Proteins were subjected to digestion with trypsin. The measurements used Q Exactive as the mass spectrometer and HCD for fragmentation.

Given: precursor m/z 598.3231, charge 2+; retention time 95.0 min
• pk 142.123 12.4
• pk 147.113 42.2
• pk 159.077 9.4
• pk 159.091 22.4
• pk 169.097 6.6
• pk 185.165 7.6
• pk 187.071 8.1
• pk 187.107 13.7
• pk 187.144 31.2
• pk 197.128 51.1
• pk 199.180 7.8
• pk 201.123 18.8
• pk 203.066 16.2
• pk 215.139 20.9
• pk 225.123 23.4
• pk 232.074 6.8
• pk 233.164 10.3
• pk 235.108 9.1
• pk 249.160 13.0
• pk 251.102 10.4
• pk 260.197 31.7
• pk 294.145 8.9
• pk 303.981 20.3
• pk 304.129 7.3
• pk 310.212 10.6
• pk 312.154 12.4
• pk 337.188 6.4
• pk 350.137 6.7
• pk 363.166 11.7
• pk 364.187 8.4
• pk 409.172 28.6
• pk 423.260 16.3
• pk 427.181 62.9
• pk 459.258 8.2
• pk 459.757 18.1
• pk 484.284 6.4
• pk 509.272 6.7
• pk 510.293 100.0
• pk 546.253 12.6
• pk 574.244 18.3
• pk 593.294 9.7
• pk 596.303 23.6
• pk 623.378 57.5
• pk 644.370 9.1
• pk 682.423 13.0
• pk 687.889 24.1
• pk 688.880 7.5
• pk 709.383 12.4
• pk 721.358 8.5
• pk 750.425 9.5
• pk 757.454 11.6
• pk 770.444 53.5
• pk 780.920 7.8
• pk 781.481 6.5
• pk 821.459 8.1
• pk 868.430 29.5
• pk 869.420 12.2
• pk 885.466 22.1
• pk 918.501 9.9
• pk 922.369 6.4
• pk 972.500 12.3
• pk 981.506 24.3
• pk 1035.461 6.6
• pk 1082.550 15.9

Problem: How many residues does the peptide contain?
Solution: 10 residues long.

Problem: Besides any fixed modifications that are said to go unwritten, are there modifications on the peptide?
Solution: No modifications to list.

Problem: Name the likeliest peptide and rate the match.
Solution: ITLFQSLMDK
Est. probability: 99%

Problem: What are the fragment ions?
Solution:
* 147.113 = y_1+
* 187.144 = a_2+
* 197.128 = b_2-H2O+
* 215.139 = b_2+
* 310.212 = b_3-H2O+
* 363.166 = FQS internal
* 593.294 = y_5+
* 721.358 = y_6+
* 868.430 = y_7+
* 981.506 = y_8+
* 1082.550 = y_9+

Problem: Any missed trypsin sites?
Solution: No site was missed.